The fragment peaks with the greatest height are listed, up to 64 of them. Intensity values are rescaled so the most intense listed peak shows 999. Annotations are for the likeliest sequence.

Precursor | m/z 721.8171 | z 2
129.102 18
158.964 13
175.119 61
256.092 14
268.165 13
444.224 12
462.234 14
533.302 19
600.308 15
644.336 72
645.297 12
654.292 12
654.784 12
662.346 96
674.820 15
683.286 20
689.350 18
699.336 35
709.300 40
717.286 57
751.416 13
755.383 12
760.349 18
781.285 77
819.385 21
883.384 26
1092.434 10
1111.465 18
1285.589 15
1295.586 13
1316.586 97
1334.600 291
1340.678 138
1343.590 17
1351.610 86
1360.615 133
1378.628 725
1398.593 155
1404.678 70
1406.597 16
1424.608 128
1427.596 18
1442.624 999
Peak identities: 175.119: y1; 533.302: y5; 662.346: y6; 1111.465: y10; 1295.586: y12; 781.285: b7; 644.336: y6-18; 268.165: b3-64; 717.286: b7-64; 1092.434: b10-18; 1442.624: prec
Candidate peptides: {"M[Oxidation]LAPQADEVTASR and a calcium ion in place of two protons (+37.947 Da), position not fixed by the fragments": 0.40}

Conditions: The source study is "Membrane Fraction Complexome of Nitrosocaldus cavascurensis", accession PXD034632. Species of origin: Candidatus Nitrosocaldus cavascurensis. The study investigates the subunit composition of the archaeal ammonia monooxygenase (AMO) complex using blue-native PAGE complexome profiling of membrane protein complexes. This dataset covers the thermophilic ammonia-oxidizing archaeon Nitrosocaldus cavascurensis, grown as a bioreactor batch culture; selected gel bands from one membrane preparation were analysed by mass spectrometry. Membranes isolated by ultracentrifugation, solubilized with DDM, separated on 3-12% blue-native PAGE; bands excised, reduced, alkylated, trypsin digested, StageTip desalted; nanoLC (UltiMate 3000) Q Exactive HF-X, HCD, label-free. The sample: material: cell membrane fraction; medium: freshwater medium with 1 mM ammonium chloride and 1 mM pyruvate; setting: bioreactor batch culture at 68 °C, pH 7.0; extract: n-dodecyl-beta-D-maltoside solubilized membrane proteins, blue-native PAGE gel bands. Digestion of the proteins employed trypsin. Processing: isotope clusters collapsed and converted to charge 1; other peaks left as measured.